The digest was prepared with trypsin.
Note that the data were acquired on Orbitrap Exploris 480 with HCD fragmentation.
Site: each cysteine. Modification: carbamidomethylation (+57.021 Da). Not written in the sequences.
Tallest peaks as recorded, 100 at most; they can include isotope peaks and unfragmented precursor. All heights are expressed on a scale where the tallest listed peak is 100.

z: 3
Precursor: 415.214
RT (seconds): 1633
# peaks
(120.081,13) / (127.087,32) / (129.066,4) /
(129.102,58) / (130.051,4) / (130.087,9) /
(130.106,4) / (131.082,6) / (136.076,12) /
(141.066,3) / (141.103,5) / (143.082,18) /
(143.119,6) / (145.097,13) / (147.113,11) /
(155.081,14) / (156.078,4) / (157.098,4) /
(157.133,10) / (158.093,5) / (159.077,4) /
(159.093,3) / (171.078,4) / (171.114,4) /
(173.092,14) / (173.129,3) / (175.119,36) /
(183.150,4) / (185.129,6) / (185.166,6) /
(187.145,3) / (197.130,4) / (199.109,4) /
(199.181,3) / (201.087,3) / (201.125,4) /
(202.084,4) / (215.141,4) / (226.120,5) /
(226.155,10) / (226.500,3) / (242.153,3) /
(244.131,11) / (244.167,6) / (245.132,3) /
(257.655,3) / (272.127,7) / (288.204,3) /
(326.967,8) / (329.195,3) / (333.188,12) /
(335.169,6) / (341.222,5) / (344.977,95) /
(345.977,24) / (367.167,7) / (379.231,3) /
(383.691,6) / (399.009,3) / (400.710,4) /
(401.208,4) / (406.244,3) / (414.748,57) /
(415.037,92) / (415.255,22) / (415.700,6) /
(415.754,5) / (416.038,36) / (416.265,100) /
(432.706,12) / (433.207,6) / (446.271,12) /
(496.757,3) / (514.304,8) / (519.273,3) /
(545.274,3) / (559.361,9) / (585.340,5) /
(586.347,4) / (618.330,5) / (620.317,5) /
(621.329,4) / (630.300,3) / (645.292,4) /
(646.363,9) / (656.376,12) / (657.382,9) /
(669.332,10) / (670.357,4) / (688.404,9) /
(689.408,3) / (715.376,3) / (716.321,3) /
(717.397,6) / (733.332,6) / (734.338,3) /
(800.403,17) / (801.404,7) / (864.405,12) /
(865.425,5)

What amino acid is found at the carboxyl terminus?
The residue is arginine (R).

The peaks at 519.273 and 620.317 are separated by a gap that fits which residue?
The gap equals 101.044 and corresponds to threonine (T), which has a residue mass of 101.048.

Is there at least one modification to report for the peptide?
Yes, the peptide carries oxidation on M6.

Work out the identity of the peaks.
a2 127.087 | b2 155.081 | y1-NH3 158.093 | immonium W 159.093 | y1 175.119 | y3 333.188 | y7^2 432.706 | y7^2+i 433.207 | y8^2 496.757 | y4 519.273 | y9^2 545.274 | y5 620.317 | y7-CH4SO 800.403 | y7-CH4SO+i 801.404 | y7 864.405

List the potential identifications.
{"GPPKPM[+15.9949]TWASR": "99%"}

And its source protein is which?
Ntf2 and rrm domain containing protein (SEUCBS140593_000300, A0ABP0ANN9, Sporothrix eucalyptigena), residues 291 to 301; it is shared, with other genes numbering 2.

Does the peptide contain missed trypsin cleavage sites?
Count: 0.

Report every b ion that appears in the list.
b2.

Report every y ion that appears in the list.
y1, y3, y4, y5, y7, y8 and y9.